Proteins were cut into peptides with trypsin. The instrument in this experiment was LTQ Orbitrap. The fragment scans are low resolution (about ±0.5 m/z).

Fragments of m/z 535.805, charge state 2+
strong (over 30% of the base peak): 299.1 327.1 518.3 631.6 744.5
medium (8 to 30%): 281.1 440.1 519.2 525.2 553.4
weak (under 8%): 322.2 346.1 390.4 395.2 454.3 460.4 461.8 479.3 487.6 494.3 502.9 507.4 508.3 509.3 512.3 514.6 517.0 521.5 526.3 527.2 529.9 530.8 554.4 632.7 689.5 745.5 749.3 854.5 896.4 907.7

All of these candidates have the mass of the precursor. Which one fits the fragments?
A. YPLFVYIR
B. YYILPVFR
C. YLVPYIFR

YYILPVFR, choice B. b and y ions matched: 4 for A, 11 for B and 5 for C.

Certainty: 99%
Annotated peaks: 299.1 -> a2 | 327.1 -> b2 | 440.1 -> b3 | 518.3 -> y4 | 519.2 -> y4+i | 525.2 -> a4 | 553.4 -> b4 | 554.4 -> b4+i | 631.6 -> y5 | 632.7 -> y5+i | 744.5 -> y6 | 745.5 -> y6+i